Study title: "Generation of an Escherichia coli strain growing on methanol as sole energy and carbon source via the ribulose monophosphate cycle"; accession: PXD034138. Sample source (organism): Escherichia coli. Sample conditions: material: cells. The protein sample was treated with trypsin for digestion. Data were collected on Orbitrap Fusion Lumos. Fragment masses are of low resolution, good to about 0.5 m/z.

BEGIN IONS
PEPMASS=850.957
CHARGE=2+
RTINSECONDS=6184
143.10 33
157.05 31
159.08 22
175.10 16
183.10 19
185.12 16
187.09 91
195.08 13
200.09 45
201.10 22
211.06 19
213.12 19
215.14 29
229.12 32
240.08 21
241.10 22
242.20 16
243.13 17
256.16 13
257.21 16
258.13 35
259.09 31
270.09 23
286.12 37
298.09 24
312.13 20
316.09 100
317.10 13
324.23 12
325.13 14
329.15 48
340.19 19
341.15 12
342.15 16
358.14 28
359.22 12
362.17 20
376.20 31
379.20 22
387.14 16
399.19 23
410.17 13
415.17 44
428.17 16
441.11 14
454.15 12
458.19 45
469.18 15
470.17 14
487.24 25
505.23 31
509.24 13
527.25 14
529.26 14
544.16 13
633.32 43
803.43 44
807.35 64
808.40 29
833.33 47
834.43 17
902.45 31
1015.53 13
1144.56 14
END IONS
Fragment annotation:
mz,ion
376.20,y3
505.23,y4
633.32,y5
803.43,y7
902.45,y8
1015.53,y9
1144.56,y10
143.10,b1
200.09,b2
329.15,b3
458.19,b4
257.21,y2-H2O
258.13,y2-NH3
487.24,y4-H2O
529.26,a5
Assignment: [+43.0058]-VGEEVEIVGIKETQK [85%]
Formula: C73H125N19O27
Calculated mass: 1699.8992 Da
Explained intensity: 28%
Protein: Elongation factor Tu (tufA, P0A6N3)